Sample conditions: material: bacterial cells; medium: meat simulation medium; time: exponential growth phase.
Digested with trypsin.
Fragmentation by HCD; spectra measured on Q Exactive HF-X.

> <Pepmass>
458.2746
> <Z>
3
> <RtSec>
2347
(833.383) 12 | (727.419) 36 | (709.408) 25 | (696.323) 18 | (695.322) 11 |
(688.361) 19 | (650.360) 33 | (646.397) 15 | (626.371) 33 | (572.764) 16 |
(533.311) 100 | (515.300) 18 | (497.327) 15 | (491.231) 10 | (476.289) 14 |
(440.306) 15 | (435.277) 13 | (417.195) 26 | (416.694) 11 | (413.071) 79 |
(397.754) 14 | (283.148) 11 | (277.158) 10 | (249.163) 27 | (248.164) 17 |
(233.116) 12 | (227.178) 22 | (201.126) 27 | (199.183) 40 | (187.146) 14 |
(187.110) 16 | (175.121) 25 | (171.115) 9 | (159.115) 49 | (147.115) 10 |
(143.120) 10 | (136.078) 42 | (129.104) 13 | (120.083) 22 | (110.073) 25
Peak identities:
533.31 → y_5
727.42 → b_7
626.37 → b_6
249.16 → b_5++
709.41 → b_7-H2O
175.12 → y_1
120.08 → b_2-NH3++
515.30 → y_5-H2O
497.33 → b_5
440.31 → b_4
646.40 → y_6
476.29 → y_4
Top hit: RVALGETIGTTVR 0.99
Elemental formula: C58H105N19O19; Calculated monoisotopic mass: 1371.7834 Da; Cleavages seen: 7 of 12; Taxon: Carnobacterium maltaromaticum; Order not shown by the fragments: R1-L4, T10-V12